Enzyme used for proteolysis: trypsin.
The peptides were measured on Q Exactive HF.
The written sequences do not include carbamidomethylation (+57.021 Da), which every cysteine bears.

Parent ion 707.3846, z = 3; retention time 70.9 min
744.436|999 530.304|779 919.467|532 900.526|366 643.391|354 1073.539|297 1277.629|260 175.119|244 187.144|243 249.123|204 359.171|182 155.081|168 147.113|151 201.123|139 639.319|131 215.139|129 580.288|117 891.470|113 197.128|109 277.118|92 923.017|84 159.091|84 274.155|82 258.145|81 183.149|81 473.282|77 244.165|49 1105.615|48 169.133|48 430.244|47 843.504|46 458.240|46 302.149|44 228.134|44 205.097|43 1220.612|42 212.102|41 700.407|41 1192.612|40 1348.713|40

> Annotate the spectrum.
y1	175.119
y4	473.282
y5	530.304
y6	643.391
y7	744.436
y8	843.504
y9	900.526
b2	277.118
b4	580.288
b7	919.467
b9	1073.539
b10	1220.612
b11	1277.629
b11(2+)	639.319
a2	249.123
a7	891.470
a10	1192.612
int PG	155.081
int TI-28	187.144
int TI-18	197.128
int VT	201.123
int GF	205.097
int TI	215.139
int GVT	258.145
int PGF	302.149
int PGFG	359.171
int PGFGV	458.240

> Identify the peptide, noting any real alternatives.
FEFRPLEPGFGVTIGNALR
Probability: 99%

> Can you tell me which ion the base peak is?
The ion y7 gives the peak at m/z 744.436; it corresponds to the last 7 residues (TIGNALR), charge 1+.

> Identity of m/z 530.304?
The ion y5 accounts for m/z 530.304: the last 5 residues (GNALR), charge 1+.

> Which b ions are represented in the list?
b2, b4, b7, b9, b10 and b11.

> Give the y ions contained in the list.
y1, y4, y5, y6, y7, y8 and y9.